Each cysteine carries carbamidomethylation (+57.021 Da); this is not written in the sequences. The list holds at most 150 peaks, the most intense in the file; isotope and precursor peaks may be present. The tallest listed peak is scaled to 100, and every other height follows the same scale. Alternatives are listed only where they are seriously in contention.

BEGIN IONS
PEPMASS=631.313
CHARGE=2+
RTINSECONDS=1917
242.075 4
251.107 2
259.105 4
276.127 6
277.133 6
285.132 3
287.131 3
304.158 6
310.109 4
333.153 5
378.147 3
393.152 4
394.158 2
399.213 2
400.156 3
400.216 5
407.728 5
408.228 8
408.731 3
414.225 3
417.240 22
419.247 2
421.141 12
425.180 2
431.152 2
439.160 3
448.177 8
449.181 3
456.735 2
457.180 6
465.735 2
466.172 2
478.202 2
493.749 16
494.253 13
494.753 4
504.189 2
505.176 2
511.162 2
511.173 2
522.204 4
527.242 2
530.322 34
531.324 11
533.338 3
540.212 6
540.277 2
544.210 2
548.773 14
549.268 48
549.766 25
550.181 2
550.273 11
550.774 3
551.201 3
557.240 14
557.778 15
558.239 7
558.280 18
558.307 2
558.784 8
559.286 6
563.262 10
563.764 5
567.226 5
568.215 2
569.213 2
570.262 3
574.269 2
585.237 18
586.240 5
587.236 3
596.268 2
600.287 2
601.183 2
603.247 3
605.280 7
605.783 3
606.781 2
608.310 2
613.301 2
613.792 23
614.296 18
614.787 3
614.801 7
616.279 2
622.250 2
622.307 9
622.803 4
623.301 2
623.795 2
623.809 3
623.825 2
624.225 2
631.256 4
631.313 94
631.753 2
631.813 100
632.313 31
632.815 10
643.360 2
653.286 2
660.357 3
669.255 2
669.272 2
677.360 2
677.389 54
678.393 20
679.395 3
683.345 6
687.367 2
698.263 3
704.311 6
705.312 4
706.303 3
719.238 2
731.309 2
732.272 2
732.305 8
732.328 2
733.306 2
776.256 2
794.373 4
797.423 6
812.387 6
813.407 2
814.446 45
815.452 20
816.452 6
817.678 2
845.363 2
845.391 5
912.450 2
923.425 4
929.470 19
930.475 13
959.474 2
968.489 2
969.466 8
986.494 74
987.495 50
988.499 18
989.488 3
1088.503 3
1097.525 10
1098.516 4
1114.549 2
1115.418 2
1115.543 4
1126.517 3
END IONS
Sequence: FQGDHFLLER (prob. 99%)
Modifications: none
Formula: C58H84N16O16
Theoretical neutral mass: 1260.6251 Da
Cleavages seen: 8 of 9
Observed mass: 1260.611 Da
Termini: one end was not made by the enzyme
Order not shown by the fragments: E9-R10
Marked peaks: 259.105 = b2-17, 276.127 = b2, 285.132 = int HF, 287.131 = y2-17, 304.158 = y2, 310.109 = int GDH, 333.153 = b3, 399.213 = y6-17^2+, 400.156 = int DHF, 400.216 = y3-17, 407.728 = y6^2+, 417.240 = y3, 431.152 = b4-17, 448.177 = b4, 449.181 = b4 isotope, 457.180 = int GDHF, 493.749 = y8^2+, 494.253 = y8^2+ isotope, 494.753 = y8^2+ 2nd isotope, 530.322 = y4, 531.324 = y4 isotope, 548.773 = y9-18^2+, 549.268 = y9-17^2+, 549.766 = y9-17^2+ isotope, 550.273 = y9-17^2+ 2nd isotope, 550.774 = y9-17^2+ 3rd isotope, 557.240 = a5, 557.778 = y9^2+, 558.239 = a5 isotope, 558.280 = y9^2+ isotope, 558.784 = y9^2+ 2nd isotope, 559.286 = y9^2+ 3rd isotope, 567.226 = b5-18, 568.215 = b5-17, 585.237 = b5, 586.240 = b5 isotope, 622.307 = parent-18^2+, 631.313 = parent^2+, 631.813 = parent^2+ isotope, 632.313 = parent^2+ 2nd isotope, 632.815 = parent^2+ 3rd isotope, 660.357 = y5-17, 677.389 = y5, 678.393 = y5 isotope, 679.395 = y5 2nd isotope, 704.311 = a6, 705.312 = a6 isotope, 732.305 = b6, 733.306 = b6 isotope, 797.423 = y6-17, 814.446 = y6, 815.452 = y6 isotope, 816.452 = y6 2nd isotope, 845.391 = b7, 912.450 = y7-17, 929.470 = y7, 930.475 = y7 isotope, 968.489 = y8-18, 969.466 = y8-17, 986.494 = y8, 987.495 = y8 isotope, 988.499 = y8 2nd isotope, 1097.525 = y9-17, 1114.549 = y9

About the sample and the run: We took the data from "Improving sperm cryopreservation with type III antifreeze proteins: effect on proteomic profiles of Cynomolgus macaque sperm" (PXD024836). The sample: organism: Macaca fascicularis; material: sperm. Proteins were cut into peptides with trypsin. Mass spectrometer used: timsTOF Pro.